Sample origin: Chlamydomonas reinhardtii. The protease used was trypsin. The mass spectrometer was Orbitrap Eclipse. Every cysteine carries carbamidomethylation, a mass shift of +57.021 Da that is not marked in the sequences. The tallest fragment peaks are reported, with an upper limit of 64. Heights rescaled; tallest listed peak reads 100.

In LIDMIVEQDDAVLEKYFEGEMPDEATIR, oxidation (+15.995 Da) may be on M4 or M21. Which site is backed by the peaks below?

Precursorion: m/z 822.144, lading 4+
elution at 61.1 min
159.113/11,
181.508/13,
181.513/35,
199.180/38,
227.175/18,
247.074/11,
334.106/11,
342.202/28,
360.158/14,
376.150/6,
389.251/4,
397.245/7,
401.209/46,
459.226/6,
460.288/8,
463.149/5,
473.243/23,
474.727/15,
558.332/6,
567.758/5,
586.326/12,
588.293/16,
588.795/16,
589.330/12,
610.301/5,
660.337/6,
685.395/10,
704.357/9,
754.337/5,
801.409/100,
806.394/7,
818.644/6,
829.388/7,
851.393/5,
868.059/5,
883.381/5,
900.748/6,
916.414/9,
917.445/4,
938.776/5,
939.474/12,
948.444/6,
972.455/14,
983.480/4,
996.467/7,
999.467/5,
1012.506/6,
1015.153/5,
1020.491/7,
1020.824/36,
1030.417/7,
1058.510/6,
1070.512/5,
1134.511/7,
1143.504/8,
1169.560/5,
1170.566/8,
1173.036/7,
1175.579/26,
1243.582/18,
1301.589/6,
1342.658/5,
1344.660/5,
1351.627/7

It is M21, and not M4, that fits b4 at 473.243, y8^2 at 474.727 and b11 at 1243.582. It is on M21, making the peptide LIDMIVEQDDAVLEKYFEGEM[+15.9949]PDEATIR.

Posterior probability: 0.99
Fragment assignments: 389.251 [y3] | 460.288 [y4] | 589.330 [y5] | 704.357 [y6] | 801.409 [y7] | 401.209 [y7^2] | 948.444 [y8] | 474.727 [y8^2] | 1134.511 [y10] | 567.758 [y10^2] | 851.393 [y14^2] | 972.455 [y16^2] | 900.748 [y23^3] | 227.175 [b2] | 342.202 [b3] | 473.243 [b4] | 586.326 [b5] | 685.395 [b6] | 1243.582 [b11] | 1342.658 [b12] | 1169.560 [b20^2] | 1070.512 [y10-64] | 199.180 [a2] | 558.332 [a5] | 247.074 [int(DM)] | 334.106 [int(GEM[+15.9949])] | 360.158 [int(IDM)] | 459.226 [int(DMIV)] | 463.149 [int(EGEM[+15.9949])]